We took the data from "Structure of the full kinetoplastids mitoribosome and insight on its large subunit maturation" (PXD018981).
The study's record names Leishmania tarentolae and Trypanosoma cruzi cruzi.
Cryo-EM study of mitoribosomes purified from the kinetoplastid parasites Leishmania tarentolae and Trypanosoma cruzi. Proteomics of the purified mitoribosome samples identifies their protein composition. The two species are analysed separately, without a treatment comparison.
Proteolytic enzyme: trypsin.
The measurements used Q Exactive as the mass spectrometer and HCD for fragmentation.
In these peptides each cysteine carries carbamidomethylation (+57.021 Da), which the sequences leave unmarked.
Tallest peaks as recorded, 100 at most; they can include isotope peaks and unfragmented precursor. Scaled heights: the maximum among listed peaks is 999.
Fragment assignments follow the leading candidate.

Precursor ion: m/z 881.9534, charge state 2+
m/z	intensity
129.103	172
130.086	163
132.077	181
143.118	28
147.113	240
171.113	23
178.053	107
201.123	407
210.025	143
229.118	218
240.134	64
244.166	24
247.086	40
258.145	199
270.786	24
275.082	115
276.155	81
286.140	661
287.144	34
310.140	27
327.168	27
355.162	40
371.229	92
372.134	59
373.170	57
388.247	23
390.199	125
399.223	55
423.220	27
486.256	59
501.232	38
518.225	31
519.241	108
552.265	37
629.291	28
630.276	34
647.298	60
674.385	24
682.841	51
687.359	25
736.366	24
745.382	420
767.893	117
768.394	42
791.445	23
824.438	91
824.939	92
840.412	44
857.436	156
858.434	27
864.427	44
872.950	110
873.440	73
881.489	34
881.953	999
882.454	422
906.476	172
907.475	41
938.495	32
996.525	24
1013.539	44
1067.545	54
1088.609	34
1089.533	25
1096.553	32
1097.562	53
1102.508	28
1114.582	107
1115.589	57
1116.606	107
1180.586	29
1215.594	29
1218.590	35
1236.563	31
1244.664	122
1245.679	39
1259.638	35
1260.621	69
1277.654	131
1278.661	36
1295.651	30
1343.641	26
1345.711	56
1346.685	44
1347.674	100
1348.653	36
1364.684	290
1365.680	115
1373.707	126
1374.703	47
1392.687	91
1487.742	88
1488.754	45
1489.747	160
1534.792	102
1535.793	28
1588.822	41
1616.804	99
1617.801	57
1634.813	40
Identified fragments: 147.113 -> y1 | 276.155 -> y2 | 390.199 -> y3 | 519.241 -> y4 | 647.298 -> y5 | 857.436 -> y7 | 1013.539 -> y8 | 1114.582 -> y9 | 1277.654 -> y10 | 1364.684 -> y11 | 682.841 -> y11^2 | 1534.792 -> y13 | 767.893 -> y13^2 | 824.438 -> y14^2 | 229.118 -> b2 | 286.140 -> b3 | 399.223 -> b4 | 486.256 -> b5 | 906.476 -> b8 | 1116.606 -> b10 | 1244.664 -> b11 | 1373.707 -> b12 | 687.359 -> b12^2 | 1487.742 -> b13 | 1616.804 -> b14 | 129.103 -> y1-H2O | 130.086 -> y1-NH3 | 373.170 -> y3-NH3 | 501.232 -> y4-H2O | 629.291 -> y5-H2O | 630.276 -> y5-NH3 | 840.412 -> y7-NH3 | 996.525 -> y8-NH3 | 1097.562 -> y9-NH3 | 1259.638 -> y10-H2O | 1260.621 -> y10-NH3 | 1346.685 -> y11-H2O | 201.123 -> a2 | 258.145 -> a3 | 371.229 -> a4 | 1088.609 -> a10 | 1345.711 -> a12 | 872.950 -> precursor-H2O^2 | 873.440 -> precursor-NH3^2 | 881.953 -> precursor^2 | 143.118 -> LG-CO internal | 171.113 -> LG internal | 287.144 -> b3+i | 768.394 -> y13^2+i | 824.939 -> y14^2+i | 858.434 -> y7+i | 882.454 -> precursor^2+i | 907.475 -> b8+i | 1115.589 -> y9+i | 1278.661 -> y10+i | 1365.680 -> y11+i | 1374.703 -> b12+i | 1488.754 -> b13+i | 1535.793 -> y13+i | 1617.801 -> b14+i
Ranking: {"DLGLSYTRPLQENEK": "confident"}
Modifications: none | Molecular formula: C76H123N21O27 | Monoisotopic mass: 1761.8897 Da | Matched intensity: 75% | Neutral mass: 1761.892 Da | Stretches of unproven order: P9-L10
Apparently also in the isolation window: NCPPDLETYNATLQK, charge 2, m/z 882.42; its peaks: 275.082 -> b2 | 372.134 -> b3 | 674.385 -> y6 | 938.495 -> y8 | 1295.651 -> y11 | 1489.747 -> y13